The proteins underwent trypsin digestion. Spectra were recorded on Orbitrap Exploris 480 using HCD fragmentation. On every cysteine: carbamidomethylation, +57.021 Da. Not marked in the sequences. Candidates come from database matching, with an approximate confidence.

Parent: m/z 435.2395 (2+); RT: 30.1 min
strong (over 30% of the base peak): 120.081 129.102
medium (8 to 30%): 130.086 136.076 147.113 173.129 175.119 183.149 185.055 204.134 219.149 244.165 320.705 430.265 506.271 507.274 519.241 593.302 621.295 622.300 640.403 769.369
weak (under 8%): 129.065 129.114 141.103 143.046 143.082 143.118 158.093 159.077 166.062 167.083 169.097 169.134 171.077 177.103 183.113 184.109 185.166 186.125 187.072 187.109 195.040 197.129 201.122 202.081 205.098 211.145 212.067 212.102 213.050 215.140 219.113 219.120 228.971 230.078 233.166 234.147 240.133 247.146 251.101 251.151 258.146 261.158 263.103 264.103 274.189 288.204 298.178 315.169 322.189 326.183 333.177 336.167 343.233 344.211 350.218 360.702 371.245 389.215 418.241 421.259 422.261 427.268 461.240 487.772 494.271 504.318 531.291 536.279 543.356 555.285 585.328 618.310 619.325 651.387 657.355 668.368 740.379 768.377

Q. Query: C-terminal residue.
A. K, that is, lysine.

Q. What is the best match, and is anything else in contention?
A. DNPLSPVK (near certain, 98%)

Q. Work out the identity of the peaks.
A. y1+ 147.113, y3+ 343.233, y4+ 430.265, y5+ 543.356, y6+ 640.403, y6++ 320.705, b2+ 230.078, y1-H2O+ 129.102, y1-NH3+ 130.086, b2-H2O+ 212.067, b2-NH3+ 213.050, a2+ 202.081

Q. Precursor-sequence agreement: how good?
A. The theoretical value, m/z 435.2400, yields a relative error of -1.1 ppm.

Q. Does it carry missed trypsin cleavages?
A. Missed cleavages: none.

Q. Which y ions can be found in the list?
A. y1, y3, y4, y5 and y6.

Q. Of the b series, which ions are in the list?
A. b2.